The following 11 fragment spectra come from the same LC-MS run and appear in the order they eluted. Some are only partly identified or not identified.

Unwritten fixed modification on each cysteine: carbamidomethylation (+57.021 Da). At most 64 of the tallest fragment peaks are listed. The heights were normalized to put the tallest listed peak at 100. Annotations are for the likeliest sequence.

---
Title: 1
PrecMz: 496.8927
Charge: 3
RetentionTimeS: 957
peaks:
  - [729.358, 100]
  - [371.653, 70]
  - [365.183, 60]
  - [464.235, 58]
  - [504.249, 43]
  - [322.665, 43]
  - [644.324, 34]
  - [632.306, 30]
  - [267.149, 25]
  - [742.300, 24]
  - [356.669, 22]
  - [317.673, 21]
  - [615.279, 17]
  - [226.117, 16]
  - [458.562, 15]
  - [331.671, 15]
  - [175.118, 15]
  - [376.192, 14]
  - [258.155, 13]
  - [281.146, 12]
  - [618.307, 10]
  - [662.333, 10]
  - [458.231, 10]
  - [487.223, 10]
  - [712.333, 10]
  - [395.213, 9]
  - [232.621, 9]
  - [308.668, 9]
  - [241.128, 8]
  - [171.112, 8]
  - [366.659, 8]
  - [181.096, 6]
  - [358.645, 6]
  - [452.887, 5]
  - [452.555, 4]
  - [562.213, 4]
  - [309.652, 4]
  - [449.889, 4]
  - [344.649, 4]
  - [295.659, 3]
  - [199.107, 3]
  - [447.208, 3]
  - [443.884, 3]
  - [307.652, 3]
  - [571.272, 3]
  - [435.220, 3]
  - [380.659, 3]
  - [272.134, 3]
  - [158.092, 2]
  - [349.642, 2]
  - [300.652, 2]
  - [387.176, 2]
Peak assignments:
- y1-NH3, 158.092
- internal PT-CO, 171.112
- y1, 175.118
- internal PT-H2O, 181.096
- internal PT, 199.107
- internal PQ, 226.117
- b4-H3PO4^2, 232.621
- b2-NH3, 241.128
- b2, 258.155
- y2-NH3, 272.134
- b5-H3PO4^2, 281.146
- y5-H2O^2, 307.652
- b6-H3PO4^2, 331.671
- y6-NH3^2, 356.669
- y6^2, 365.183
- b6-H2O^2, 371.653
- y3, 376.192
- b6^2, 380.659
- b3, 395.213
- y8^2, 464.235
- y4-NH3, 487.223
- y4, 504.249
- b4, 562.213
- y5-NH3, 615.279
- y5, 632.306
- b6-H3PO4, 662.333
- y6-NH3, 712.333
- y6, 729.358
- b6-H2O, 742.300
Peptide: TRHS(ph)PTPQQSNR, almost certain, 99%

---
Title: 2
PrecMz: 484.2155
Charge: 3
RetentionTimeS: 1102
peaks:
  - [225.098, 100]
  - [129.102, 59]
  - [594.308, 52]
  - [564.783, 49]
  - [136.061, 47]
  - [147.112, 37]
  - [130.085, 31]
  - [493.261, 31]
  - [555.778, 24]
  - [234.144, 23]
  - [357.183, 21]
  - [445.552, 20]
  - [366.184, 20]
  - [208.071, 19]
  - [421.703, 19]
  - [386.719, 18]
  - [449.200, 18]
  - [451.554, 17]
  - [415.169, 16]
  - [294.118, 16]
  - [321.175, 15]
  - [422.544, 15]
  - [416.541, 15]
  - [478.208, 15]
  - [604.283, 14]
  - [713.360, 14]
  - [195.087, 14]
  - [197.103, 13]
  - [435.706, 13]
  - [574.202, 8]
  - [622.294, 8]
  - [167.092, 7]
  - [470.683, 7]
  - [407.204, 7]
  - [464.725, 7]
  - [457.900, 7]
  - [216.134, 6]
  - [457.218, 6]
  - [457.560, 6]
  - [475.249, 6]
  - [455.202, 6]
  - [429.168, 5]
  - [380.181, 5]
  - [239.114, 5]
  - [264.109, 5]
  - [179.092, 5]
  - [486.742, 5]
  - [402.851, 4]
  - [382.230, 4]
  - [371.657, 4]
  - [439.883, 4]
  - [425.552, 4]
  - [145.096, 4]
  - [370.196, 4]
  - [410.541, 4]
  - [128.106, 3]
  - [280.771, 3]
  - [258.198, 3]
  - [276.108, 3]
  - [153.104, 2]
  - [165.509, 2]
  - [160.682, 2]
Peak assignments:
- y1-H2O, 129.102
- y1-NH3, 130.085
- y1, 147.112
- a2, 197.103
- y2-H2O, 216.134
- b2, 225.098
- y2, 234.144
- internal HT, 239.114
- b3-H3PO4, 294.118
- y3, 321.175
- y7-H2O^2, 357.183
- y7^2, 366.184
- b7-H3PO4^2, 380.181
- b4-H3PO4, 407.204
- y8-NH3^2, 421.703
- b7^2, 429.168
- parent-H3PO4^3, 451.554
- y12^3, 455.202
- y9-H2O^2, 464.725
- b8-H2O^2, 470.683
- y5-H2O, 475.249
- parent-H2O^3, 478.208
- y5, 493.261
- y11-H3PO4^2, 564.783
- b5-H2O, 574.202
- y6, 594.308
- b6-H3PO4, 622.294
- y7-H2O, 713.360
Peptide: SHS(ph)LSQHTATSSK, about even, 50%; or SHSLS(ph)QHTATSSK, about even, 50%
Too few site-determining ions to place the modification firmly.

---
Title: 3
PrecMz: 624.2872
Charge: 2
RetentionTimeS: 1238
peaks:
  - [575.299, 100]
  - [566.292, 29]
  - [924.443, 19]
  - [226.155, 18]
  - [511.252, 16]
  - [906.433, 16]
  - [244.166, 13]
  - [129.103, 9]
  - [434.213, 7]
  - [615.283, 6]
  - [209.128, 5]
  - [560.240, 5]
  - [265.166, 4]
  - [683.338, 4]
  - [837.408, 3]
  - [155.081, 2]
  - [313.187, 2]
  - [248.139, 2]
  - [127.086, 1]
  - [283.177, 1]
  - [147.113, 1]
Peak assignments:
- internal PG-CO, 127.086
- y1-H2O, 129.103
- y1, 147.113
- internal PG, 155.081
- b2-NH3, 209.128
- b2, 226.155
- y2, 244.166
- b3-H2O, 265.166
- b3, 283.177
- y3-H3PO4, 313.187
- y9-H3PO4^2, 434.213
- y11-H3PO4^2, 511.252
- y11^2, 560.240
- parent-H3PO4^2, 575.299
- parent-H2O^2, 615.283
- y7-H3PO4, 683.338
- b9, 837.408
- b10-H3PO4, 906.433
- y10-H3PO4, 924.443
Peptide: KPGPSGPSES(ph)PK, almost certain, 98%

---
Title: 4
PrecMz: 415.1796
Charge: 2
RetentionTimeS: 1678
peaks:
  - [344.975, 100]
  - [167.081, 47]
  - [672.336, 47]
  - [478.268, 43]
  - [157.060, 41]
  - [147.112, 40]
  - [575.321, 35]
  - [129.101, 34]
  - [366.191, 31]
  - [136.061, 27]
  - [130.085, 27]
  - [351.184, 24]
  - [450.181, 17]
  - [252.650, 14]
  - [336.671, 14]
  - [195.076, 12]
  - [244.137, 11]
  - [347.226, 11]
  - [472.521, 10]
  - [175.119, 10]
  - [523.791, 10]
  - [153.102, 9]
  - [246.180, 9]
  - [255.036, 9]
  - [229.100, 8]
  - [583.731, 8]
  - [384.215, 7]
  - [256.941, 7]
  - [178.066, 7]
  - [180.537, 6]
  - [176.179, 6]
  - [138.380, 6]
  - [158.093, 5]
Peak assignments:
- y1-H2O, 129.101
- y1-NH3, 130.085
- y1, 147.112
- b2-H3PO4, 157.060
- y2, 246.180
- b2, 255.036
- y3, 347.226
- parent-H3PO4^2, 366.191
- y4, 478.268
- y5, 575.321
Peptide: SS(ph)PMTVK, about even, 60%; or S(ph)SPMTVK, about even, 40%
Too few site-determining ions to place the modification firmly.

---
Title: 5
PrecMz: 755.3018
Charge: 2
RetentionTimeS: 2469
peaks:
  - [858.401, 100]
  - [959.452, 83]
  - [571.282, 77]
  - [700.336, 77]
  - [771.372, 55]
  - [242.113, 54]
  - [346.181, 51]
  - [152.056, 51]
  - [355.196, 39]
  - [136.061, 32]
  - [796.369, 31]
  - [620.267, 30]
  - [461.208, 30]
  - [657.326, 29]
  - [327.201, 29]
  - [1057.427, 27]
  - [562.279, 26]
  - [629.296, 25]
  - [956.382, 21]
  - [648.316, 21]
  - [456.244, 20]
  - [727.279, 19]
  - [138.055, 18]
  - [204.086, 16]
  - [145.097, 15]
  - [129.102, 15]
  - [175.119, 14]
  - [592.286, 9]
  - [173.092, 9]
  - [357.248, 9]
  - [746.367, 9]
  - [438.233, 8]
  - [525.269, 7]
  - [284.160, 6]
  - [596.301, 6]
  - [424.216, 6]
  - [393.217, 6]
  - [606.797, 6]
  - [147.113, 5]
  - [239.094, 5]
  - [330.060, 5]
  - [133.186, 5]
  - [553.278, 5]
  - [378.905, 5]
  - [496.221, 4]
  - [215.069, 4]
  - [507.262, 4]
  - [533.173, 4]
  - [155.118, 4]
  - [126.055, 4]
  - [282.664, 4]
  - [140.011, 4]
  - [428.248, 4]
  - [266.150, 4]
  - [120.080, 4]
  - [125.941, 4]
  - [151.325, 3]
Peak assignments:
- a2, 145.097
- b2, 173.092
- y1, 175.119
- b3-H3PO4, 242.113
- y3, 346.181
- b4-H3PO4, 355.196
- b5-H3PO4, 456.244
- y4, 461.208
- y12-H3PO4^2, 620.267
- y6-H3PO4, 629.296
- y7-H3PO4, 700.336
- y6, 727.279
- y8-H3PO4, 771.372
- y9-H3PO4, 858.401
- y9, 956.382
- y10-H3PO4, 959.452
- y10, 1057.427
Peptide: TAS(ph)LTSAAS(ph)VDGNR, highly likely, 95%

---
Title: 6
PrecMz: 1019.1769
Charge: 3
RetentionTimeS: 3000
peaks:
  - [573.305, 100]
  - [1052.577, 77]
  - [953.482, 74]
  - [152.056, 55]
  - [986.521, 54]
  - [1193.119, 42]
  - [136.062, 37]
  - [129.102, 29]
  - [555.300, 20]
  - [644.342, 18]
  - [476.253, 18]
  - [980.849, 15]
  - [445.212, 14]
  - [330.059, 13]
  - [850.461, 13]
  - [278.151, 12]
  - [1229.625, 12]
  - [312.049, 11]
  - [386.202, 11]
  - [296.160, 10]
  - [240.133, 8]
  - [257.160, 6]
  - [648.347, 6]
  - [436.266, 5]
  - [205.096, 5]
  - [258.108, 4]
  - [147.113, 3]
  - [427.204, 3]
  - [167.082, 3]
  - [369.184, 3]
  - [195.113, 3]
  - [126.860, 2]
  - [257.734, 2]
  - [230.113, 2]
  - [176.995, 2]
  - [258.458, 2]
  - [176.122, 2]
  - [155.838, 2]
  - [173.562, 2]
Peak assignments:
- y1-H2O, 129.102
- y1, 147.113
- internal PP, 195.113
- internal QE-CO, 230.113
- b2-NH3, 240.133
- b2, 257.160
- internal QE, 258.108
- y2, 278.151
- internal PPT, 296.160
- b3, 386.202
- y4, 476.253
- y5-H2O, 555.300
- y5, 573.305
- y6, 644.342
- y16-H3PO4^2, 850.461
- b18-H3PO4^2, 953.482
- parent-H3PO4^3, 986.521
- y10, 1052.577
- b23-H3PO4^2, 1193.119
Peptide: KQELANSSDATLPDRPLS(ph)PPLTAPPTMK, highly likely, 90%

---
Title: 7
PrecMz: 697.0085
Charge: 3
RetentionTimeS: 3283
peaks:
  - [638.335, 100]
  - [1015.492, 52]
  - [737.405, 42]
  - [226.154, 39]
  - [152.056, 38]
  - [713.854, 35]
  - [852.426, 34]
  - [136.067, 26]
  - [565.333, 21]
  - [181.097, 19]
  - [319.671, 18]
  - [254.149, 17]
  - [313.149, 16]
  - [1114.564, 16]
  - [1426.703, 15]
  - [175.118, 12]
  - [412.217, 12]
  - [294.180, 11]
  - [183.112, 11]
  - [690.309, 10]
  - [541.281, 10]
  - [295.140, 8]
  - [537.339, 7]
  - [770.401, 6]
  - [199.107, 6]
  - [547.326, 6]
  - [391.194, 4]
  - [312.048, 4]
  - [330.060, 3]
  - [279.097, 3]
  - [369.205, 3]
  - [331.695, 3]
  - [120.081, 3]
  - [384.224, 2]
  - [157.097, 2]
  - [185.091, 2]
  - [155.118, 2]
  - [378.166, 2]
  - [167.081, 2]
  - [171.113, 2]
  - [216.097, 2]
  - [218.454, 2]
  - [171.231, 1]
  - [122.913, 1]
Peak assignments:
- internal PS-CO, 157.097
- internal PS-H2O, 167.081
- internal PT-CO, 171.113
- y1, 175.118
- internal PT-H2O, 181.097
- internal PS, 185.091
- internal PT, 199.107
- internal SQ, 216.097
- b3-H3PO4, 254.149
- internal YD, 279.097
- internal PSQ-H2O, 295.140
- internal PSQ, 313.149
- y5^2, 319.671
- y6^2, 369.205
- internal VYD, 378.166
- internal QVY, 391.194
- internal PSQV, 412.217
- y4, 541.281
- b6-H3PO4, 565.333
- y5, 638.335
- internal PSQVYD, 690.309
- y12^2, 713.854
- y6, 737.405
- y13^2, 770.401
- y7, 852.426
- y8, 1015.492
- y9, 1114.564
- y12, 1426.703
Peptide: AS(ph)LPTLPSQVYDVPTQHR, highly likely, 95%

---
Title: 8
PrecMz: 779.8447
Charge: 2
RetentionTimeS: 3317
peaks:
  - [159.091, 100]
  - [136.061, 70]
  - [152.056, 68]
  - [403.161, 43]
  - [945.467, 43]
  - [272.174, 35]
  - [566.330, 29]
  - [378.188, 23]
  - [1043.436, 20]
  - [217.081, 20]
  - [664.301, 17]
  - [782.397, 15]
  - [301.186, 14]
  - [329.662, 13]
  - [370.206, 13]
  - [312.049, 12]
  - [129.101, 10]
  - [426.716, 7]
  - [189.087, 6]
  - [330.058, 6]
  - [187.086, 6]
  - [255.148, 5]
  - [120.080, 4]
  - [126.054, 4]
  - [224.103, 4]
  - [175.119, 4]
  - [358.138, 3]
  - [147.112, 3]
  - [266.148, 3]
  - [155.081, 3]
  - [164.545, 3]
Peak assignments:
- y1-H2O, 129.101
- y1, 147.112
- internal PG, 155.081
- imm. W, 159.091
- a2, 189.087
- b2, 217.081
- y3, 301.186
- y4-H3PO4, 370.206
- b3, 403.161
- y6-H3PO4, 566.330
- y6, 664.301
- y8-H3PO4, 782.397
- y9-H3PO4, 945.467
- y9, 1043.436
Peptide: SEWIYDTPVS(ph)PGK, almost certain, 99%

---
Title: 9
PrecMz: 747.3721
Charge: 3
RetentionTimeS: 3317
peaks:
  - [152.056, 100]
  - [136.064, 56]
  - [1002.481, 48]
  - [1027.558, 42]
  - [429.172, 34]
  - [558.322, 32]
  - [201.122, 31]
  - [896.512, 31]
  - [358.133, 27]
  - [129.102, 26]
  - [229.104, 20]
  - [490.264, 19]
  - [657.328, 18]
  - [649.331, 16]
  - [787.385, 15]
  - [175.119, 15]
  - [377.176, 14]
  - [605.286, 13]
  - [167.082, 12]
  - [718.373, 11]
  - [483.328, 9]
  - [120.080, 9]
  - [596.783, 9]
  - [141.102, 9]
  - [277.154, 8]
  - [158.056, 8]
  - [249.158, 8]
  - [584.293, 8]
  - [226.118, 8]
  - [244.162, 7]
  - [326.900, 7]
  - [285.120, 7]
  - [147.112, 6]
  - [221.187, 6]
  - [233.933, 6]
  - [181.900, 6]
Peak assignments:
- y1, 175.119
- y3, 377.176
- b5, 483.328
- y4, 490.264
- y5, 605.286
- y6, 718.373
- y7-H3PO4, 787.385
- b10, 896.512
- y9-H3PO4, 1002.481
- b11, 1027.558
Peptide: KLVAAASPSAMLSQS(ph)LDLSDR, highly likely, 95%; or KLVAAASPSAMLS(ph)QSLDLSDR, less likely, 5%
Too few site-determining ions to place the modification firmly.

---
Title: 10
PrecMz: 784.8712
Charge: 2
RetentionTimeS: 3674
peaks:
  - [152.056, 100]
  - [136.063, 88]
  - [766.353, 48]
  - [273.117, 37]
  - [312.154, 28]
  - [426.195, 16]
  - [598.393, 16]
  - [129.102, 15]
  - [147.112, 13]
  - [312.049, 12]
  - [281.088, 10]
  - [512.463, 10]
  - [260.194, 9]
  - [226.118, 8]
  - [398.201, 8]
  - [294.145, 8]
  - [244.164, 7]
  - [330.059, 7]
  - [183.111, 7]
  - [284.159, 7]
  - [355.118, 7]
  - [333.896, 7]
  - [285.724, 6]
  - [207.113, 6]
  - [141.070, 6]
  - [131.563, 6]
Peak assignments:
- y1-H2O, 129.102
- y1, 147.112
- b2-H2O, 207.113
- y2, 260.194
- a3, 284.159
- b3-H2O, 294.145
- b3, 312.154
- y5, 598.393
Peptide: (pyro)-QISGQYSGS(ph)PQLLK, about even, 45%; or (pyro)-QISGQY(ph)SGSPQLLK, less likely, 25%; or (pyro)-QISGQYS(ph)GSPQLLK, less likely, 20%
Too few site-determining ions to place the modification firmly.

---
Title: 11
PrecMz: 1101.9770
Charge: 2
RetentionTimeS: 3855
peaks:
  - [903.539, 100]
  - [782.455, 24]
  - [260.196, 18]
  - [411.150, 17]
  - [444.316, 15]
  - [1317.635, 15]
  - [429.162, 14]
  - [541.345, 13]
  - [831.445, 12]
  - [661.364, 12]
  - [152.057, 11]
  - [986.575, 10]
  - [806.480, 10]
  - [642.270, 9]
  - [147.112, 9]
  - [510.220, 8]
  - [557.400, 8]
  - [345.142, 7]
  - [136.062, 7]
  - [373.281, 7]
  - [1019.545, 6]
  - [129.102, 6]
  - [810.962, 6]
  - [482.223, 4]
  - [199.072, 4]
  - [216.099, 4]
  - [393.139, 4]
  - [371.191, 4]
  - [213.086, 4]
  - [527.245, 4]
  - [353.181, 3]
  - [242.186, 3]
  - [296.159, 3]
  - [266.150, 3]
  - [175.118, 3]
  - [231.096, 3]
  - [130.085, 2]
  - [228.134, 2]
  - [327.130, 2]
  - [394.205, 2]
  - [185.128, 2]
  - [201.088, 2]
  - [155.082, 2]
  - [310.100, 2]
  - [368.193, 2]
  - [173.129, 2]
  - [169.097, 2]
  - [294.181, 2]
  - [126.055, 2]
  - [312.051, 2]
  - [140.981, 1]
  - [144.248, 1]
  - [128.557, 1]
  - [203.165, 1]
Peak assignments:
- y1-H2O, 129.102
- y1-NH3, 130.085
- y1, 147.112
- b2-NH3, 199.072
- b2, 216.099
- y2-H2O, 242.186
- y2, 260.196
- b3-H2O, 327.130
- b3, 345.142
- y3, 373.281
- b4-NH3, 429.162
- y4, 444.316
- b5-H2O, 527.245
- y5, 557.400
- b6-H2O, 642.270
- y9, 1019.545
- y12-H3PO4, 1317.635
Peptide: QSETVDQNS(ph)DSDEMLAILK, highly likely, 95%

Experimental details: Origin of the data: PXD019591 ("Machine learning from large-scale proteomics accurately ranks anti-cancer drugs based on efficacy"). Derived from Homo sapiens. The proteins had been digested by trypsin. These spectra were measured on Q Exactive Plus.